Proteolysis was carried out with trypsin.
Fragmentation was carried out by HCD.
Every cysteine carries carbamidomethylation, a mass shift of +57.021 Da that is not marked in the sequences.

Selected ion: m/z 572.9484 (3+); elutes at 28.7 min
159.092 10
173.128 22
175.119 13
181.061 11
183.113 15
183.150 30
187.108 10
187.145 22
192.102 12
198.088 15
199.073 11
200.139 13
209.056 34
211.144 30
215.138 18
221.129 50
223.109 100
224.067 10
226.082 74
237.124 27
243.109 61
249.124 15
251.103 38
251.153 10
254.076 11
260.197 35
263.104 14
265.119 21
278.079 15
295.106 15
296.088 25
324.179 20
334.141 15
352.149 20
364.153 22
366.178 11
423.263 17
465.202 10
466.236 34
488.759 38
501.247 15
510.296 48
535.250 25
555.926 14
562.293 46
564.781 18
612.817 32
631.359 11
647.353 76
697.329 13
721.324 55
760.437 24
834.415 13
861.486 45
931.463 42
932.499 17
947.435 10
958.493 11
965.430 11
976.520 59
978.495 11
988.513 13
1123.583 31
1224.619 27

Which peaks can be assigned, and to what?
260.197 y2+
423.263 y3+
510.296 y4+
647.353 y5+
324.179 y5++
760.437 y6+
861.486 y7+
976.520 y8+
488.759 y8++
1123.583 y9+
562.293 y9++
1224.619 y10+
612.817 y10++
243.109 b2+
958.493 y8-H2O+
226.082 b2-NH3+
334.141 int SYT-H2O
352.149 int SYT
364.153 int TFD
465.202 int TFDT
501.247 int IHSY

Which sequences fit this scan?
NQSYTFDTIHSYIK
Confidence: 99%